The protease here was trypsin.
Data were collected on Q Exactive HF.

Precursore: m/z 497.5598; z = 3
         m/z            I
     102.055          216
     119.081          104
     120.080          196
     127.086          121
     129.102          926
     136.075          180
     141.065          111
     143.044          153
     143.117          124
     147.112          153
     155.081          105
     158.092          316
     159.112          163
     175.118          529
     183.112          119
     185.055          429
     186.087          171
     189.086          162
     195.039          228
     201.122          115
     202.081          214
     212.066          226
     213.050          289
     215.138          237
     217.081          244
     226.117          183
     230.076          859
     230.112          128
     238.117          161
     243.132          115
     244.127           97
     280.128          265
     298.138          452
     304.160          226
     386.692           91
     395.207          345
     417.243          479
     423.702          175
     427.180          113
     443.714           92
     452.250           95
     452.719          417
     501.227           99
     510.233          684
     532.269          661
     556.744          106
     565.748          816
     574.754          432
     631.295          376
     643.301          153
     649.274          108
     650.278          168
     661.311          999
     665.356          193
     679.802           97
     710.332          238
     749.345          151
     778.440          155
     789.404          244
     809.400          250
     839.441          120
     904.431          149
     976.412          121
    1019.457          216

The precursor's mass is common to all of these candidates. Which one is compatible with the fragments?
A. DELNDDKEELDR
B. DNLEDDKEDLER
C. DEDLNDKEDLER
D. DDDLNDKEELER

B.

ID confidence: high
Fragment annotation:
175.118,y1
304.160,y2
417.243,y3
532.269,y4
661.311,y5
789.404,y6
395.207,y6++
904.431,y7
452.719,y7++
1019.457,y8
510.233,y8++
574.754,y9++
631.295,y10++
230.076,b2
158.092,y1-NH3
643.301,y5-H2O
386.692,y6-NH3++
443.714,y7-H2O++
501.227,y8-H2O++
565.748,y9-H2O++
679.802,y11-NH3++
212.066,b2-H2O
213.050,b2-NH3
202.081,a2
215.138,int. LE-CO
243.132,int. LE
244.127,int. DK
102.055,E immonium